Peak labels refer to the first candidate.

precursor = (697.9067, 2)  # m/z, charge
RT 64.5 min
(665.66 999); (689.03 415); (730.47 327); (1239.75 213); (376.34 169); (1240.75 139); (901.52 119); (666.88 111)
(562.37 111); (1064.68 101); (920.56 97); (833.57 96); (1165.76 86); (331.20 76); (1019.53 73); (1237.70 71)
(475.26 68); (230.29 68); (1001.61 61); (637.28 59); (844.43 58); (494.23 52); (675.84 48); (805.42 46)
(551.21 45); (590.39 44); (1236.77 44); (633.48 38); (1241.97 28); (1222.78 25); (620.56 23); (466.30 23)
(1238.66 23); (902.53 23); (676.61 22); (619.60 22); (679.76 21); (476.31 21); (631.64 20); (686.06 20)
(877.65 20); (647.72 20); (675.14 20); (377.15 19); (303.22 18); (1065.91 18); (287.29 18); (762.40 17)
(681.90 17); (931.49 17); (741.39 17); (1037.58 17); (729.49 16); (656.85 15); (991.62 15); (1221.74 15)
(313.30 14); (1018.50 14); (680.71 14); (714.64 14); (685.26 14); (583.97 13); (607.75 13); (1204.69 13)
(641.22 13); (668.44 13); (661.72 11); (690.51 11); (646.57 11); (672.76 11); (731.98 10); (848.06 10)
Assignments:
y(1)	376.34
y(2)	475.26
y(3)	562.37
y(4)	633.48
y(5)	730.47
y(6)	844.43
y(7)	901.52
y(8)	1064.68
b(1)	331.20
b(2)	494.23
b(3)	551.21
b(4)	665.66
b(6)	833.57
b(7)	920.56
b(8)	1019.53
b(8)-H2O	1001.61
a(2)	466.30
a(4)	637.28
a(6)	805.42
precursor-H2O^2+	689.03
y(1) iso1	377.15
Possible sequences:
1. [TMT6plex]-TYGNPASVK[TMT6plex] (99%)
Modifications: a TMT 6/10/11-plex tag on the N-terminus and a TMT 6/10/11-plex tag on K9 | Theoretical neutral mass: 1393.7971 Da | Explained intensity: 67% | Cleavages seen: 8 of 8 | Source protein: Uncharacterized protein (PAPYR_3669, A0ABQ8UM69) | Location: 167-175 | Taxon: Paratrimastix pyriformis | Neutral mass: 1393.799 Da

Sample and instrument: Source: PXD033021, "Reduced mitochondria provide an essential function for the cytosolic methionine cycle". The sample was sourced from Paratrimastix pyriformis. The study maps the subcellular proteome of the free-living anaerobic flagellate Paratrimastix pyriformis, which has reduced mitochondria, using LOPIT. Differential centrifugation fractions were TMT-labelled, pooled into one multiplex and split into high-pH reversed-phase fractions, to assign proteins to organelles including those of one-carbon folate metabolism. Digestion of the proteins employed trypsin. Precursors were fragmented using CID; instrument: Orbitrap Fusion. Expect fragment mass errors of up to 0.5 m/z.